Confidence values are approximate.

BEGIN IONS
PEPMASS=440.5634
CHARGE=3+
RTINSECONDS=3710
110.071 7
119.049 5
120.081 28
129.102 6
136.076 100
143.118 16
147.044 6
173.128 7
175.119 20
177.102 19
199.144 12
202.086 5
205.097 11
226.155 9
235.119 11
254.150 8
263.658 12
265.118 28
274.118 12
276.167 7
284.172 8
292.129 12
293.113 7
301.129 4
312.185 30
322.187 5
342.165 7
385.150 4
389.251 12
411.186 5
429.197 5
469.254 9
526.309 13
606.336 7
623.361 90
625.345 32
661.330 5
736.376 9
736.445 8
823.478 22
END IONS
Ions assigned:
175.119  y1
276.167  y2
389.251  y3
526.309  y4
263.658  y4^2
623.361  y5
312.185  y5^2
736.445  y6
823.478  y7
293.113  b2
606.336  y5-17
265.118  a2
177.102  int GF-28
205.097  int GF
235.119  int PH
274.118  int GFS-18
292.129  int GFS
110.071  imm. H
120.081  imm. F
136.076  imm. Y
Likeliest peptide: YEGFSLPHLTR (prob. 0.99)
Modifications: none
Elemental formula: C61H90N16O17
From protein: Actin-related protein 2 (ACTR2, P61160)
Residues: 170-180
Protein's organism: Homo sapiens
Neutral mass: 1318.668 Da
Stretches of unproven order: Y1-E2, G3-F4

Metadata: Taxonomy: Homo sapiens. Sample conditions: clinical group: histologically normal; time: adult; material: B cells; extract: SDS-PAGE gel protein fractionation; method: gel fractionation, LTQ Orbitrap Elite; fraction: 24. The data were collected using HCD fragmentation.